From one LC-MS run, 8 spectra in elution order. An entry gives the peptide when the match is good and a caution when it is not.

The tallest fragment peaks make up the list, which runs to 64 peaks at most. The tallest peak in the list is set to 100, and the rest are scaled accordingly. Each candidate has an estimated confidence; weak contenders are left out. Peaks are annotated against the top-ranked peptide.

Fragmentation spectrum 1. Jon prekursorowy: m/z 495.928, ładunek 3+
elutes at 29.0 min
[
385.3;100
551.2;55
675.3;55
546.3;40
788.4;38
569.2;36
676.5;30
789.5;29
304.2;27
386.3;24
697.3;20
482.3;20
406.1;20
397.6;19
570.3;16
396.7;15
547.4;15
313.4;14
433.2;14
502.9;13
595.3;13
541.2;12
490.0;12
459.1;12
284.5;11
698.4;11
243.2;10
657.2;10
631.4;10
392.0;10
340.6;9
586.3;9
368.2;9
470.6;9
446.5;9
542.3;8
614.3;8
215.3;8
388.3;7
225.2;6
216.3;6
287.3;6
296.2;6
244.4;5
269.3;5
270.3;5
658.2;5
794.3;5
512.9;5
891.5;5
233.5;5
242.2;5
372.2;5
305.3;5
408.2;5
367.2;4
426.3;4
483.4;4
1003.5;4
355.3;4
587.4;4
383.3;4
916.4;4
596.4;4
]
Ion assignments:
| m/z | ion |
|---|---|
| 482.3 | b_5 |
| 397.6 | y_6++ |
| 502.9 | y_8++ |
| 595.3 | b_6 |
| 490.0 | p-H2O+++ |
| 631.4 | y_5 |
| 446.5 | y_7++ |
| 388.3 | y_3 |
| 794.3 | y_6 |
| 891.5 | y_7 |
| 483.4 | b_5 M+1 |
| 596.4 | b_6 M+1 |
Match: SSVHAIPYQDQLK
Probability correct: 0.90

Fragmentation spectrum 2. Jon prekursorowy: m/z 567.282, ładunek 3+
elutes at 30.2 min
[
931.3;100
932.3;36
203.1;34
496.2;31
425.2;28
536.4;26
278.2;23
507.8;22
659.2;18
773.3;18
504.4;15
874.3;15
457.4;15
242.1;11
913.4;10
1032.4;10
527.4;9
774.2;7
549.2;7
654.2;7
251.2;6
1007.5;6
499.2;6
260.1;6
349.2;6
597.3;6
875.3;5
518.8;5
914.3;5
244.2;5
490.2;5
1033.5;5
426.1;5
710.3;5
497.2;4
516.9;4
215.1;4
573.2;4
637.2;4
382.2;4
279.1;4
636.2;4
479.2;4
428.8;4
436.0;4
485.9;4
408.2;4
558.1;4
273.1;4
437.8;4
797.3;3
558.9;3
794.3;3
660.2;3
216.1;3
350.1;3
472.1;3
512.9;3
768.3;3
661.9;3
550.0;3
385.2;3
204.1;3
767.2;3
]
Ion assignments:
| m/z | ion |
|---|---|
| 496.2 | b_9++ or y_13+++ |
| 536.4 | a_5 |
| 504.4 | y_9++ |
| 1007.5 | y_9 |
| 597.3 | y_11++ |
| 710.3 | y_6 |
| 215.1 | b_2 |
| 573.2 | y_5 |
| 797.3 | y_7 |
| 661.9 | y_12++ |
| 385.2 | y_3 |
Match: VDYEGEPLSHSTPIR
Probability correct: 0.90

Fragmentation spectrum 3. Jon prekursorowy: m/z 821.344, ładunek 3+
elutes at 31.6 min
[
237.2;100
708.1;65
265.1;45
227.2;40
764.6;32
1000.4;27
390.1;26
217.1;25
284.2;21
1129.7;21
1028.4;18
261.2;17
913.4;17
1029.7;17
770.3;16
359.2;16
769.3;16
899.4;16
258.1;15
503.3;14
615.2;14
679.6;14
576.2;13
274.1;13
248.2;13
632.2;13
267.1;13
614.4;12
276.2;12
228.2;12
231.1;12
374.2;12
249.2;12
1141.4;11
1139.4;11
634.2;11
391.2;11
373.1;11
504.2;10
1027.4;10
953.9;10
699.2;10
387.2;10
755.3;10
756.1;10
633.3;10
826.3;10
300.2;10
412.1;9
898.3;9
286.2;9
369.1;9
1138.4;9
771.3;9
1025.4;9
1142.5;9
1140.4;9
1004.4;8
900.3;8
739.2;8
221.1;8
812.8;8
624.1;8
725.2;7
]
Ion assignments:
| m/z | ion |
|---|---|
| 217.1 | b_2 |
| 359.2 | y_3-H2O |
| 248.2 | y_2 |
| 276.2 | a_3 |
| 634.2 | y_6 or y_16+++ |
| 373.1 | b_4-H2O |
| 755.3 | y_13++ |
| 286.2 | b_3-H2O |
| 812.8 | y_14++ |
Match: TDSSTAM[Oxidation]QDMREEAMQAADETK
Probability correct: 0.85
Other candidates: another sequence or form, probability 0.15

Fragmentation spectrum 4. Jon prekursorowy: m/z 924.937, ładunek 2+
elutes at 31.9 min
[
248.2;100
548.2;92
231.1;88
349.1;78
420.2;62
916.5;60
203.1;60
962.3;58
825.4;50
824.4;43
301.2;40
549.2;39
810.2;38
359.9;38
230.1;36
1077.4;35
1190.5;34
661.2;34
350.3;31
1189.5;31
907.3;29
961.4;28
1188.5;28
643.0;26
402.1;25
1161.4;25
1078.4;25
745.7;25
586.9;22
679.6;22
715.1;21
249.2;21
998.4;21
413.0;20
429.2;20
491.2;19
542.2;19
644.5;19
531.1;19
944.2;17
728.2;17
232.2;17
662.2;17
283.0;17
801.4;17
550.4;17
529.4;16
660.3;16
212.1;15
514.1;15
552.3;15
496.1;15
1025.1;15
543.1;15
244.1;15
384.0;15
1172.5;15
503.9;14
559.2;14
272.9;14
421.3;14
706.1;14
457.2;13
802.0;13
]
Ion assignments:
| m/z | ion |
|---|---|
| 248.2 | y_2 |
| 548.2 | y_6 |
| 231.1 | b_2 |
| 349.1 | y_3 |
| 420.2 | y_4 |
| 203.1 | a_2 |
| 824.4 | y_8 |
| 549.2 | y_6 M+1 |
| 810.2 | y_15++ |
| 359.9 | b_3 |
| 661.2 | y_7 |
| 1189.5 | y_11 |
| 961.4 | y_9 |
| 1188.5 | b_10 |
| 643.0 | b_6-NH3 |
| 402.1 | y_4-H2O |
| 413.0 | y_8++ |
| 491.2 | y_5 |
| 531.1 | b_5 |
| 662.2 | y_7 M+1 |
| 660.3 | b_6 |
| 514.1 | b_5-NH3 |
| 1172.5 | y_11-NH3 |
| 421.3 | y_4 M+1 |
| 457.2 | b_4-NH3 |
Match: TEENGELDHYIGAATTK
Probability correct: 0.99

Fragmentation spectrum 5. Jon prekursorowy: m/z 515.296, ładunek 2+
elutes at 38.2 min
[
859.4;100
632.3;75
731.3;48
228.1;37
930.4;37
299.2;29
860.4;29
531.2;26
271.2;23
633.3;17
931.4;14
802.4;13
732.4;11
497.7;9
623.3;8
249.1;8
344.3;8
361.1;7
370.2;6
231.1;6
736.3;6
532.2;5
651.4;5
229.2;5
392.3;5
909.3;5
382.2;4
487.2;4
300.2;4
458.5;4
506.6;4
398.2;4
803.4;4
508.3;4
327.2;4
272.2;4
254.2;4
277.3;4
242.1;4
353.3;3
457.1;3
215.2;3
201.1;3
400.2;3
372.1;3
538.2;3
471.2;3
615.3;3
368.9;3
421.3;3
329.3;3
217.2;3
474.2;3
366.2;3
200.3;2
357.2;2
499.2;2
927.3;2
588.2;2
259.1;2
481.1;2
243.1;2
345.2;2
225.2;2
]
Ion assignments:
| m/z | ion |
|---|---|
| 859.4 | y_8 |
| 632.3 | y_5 |
| 731.3 | y_6 |
| 228.1 | b_3 |
| 930.4 | y_9 |
| 299.2 | b_4 |
| 860.4 | y_8 M+1 |
| 531.2 | y_4 |
| 271.2 | a_4 |
| 633.3 | y_5 M+1 |
| 931.4 | y_9 M+1 |
| 802.4 | y_7 |
| 732.4 | y_6 M+1 |
| 361.1 | y_2 |
| 532.2 | y_4 M+1 |
| 651.4 | b_8-H2O |
| 398.2 | b_5 |
| 803.4 | y_7 M+1 |
| 538.2 | b_7-H2O |
| 471.2 | a_6 |
| 615.3 | y_5-NH3 |
| 474.2 | y_3 |
| 499.2 | b_6 |
| 481.1 | b_6-H2O |
Match: VAGAVTGLWR
Probability correct: 0.99

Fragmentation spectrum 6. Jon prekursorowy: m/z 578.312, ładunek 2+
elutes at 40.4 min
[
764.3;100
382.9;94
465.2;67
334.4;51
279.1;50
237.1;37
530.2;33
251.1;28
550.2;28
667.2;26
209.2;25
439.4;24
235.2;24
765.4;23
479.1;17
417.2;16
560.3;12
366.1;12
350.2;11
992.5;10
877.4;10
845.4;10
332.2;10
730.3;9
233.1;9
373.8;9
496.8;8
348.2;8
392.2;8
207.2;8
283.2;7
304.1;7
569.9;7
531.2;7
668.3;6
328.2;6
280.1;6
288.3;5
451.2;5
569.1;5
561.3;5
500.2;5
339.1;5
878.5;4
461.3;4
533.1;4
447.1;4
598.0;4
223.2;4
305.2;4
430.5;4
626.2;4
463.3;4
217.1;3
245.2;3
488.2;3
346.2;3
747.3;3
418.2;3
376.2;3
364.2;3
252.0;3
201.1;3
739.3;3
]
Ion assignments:
| m/z | ion |
|---|---|
| 764.3 | y_6 |
| 382.9 | y_6++ |
| 334.4 | y_5++ |
| 279.1 | b_2 |
| 530.2 | y_4 |
| 251.1 | a_2 |
| 667.2 | y_5 |
| 439.4 | y_7++ |
| 765.4 | y_6 M+1 |
| 417.2 | y_3 |
| 992.5 | y_8 |
| 877.4 | y_7 |
| 373.8 | y_6-H2O++ |
| 496.8 | y_8++ |
| 392.2 | b_3 |
| 304.1 | y_2 |
| 531.2 | y_4 M+1 |
| 668.3 | y_5 M+1 |
| 878.5 | y_7 M+1 |
| 626.2 | b_5 |
| 747.3 | y_6-NH3 |
| 418.2 | y_3 M+1 |
| 364.2 | a_3 |
| 739.3 | b_6 |
Match: YDLPHLLER
Probability correct: 0.99

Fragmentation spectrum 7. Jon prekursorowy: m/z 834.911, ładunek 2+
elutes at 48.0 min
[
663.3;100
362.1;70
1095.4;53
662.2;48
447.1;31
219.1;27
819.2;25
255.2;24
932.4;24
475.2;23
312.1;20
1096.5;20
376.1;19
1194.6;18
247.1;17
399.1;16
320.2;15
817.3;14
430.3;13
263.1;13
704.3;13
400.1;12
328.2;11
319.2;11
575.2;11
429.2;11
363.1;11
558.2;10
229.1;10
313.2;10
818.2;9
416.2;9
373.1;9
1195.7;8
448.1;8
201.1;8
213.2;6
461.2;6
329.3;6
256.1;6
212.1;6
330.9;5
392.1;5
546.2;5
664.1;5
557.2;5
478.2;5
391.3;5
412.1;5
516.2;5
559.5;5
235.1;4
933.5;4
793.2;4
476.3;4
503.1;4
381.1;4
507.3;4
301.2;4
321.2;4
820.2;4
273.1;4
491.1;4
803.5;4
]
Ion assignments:
| m/z | ion |
|---|---|
| 362.1 | b_3 |
| 1095.4 | y_9 |
| 447.1 | y_4 |
| 219.1 | a_2 |
| 819.2 | y_7 |
| 932.4 | y_8 |
| 475.2 | b_4 |
| 1096.5 | y_9 M+1 |
| 247.1 | b_2 |
| 704.3 | y_6 |
| 319.2 | y_3 |
| 575.2 | y_5 |
| 429.2 | y_4-H2O |
| 363.1 | b_3 M+1 |
| 558.2 | y_5-NH3 |
| 229.1 | b_2-H2O |
| 448.1 | y_4 M+1 |
| 933.5 | y_8 M+1 |
| 476.3 | b_4 M+1 |
| 301.2 | y_3-H2O |
| 820.2 | y_7 M+1 |
Match: VFDLVYLDEQQGDK
Probability correct: 0.99

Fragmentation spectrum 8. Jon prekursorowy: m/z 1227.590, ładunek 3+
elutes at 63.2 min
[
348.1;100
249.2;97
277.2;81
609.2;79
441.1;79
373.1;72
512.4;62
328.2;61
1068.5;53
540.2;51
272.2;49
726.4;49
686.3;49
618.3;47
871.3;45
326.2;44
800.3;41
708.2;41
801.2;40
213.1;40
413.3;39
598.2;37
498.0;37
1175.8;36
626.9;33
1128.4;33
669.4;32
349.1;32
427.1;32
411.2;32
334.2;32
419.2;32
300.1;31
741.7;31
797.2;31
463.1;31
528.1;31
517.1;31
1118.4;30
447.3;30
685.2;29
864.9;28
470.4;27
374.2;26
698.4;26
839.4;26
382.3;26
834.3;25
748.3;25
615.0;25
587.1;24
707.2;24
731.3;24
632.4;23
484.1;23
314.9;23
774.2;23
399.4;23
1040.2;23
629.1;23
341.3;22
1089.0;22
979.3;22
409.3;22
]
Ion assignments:
| m/z | ion |
|---|---|
| 1118.4 | b_18++ |
| 470.4 | y_9++ |
| 382.3 | b_3 |
| 834.3 | b_7-NH3 |
| 615.0 | b_10++ |
Match: FAYELLNTLYENELEYTEDLYDGIGLTHDVK
Probability correct: 0.60
Other candidates: another sequence or form, probability 0.40

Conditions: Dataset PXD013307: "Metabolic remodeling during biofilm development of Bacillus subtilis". Organism of origin: Bacillus subtilis subsp. subtilis NCIB 3610 = ATCC 6051 = DSM 10. Sample conditions: strain: NCIB 3610; material: pellicle biofilm cells; time: 28 h. Digest: trypsin. Ion dissociation was performed by HCD. Fragment masses are of low resolution, good to about 0.5 m/z.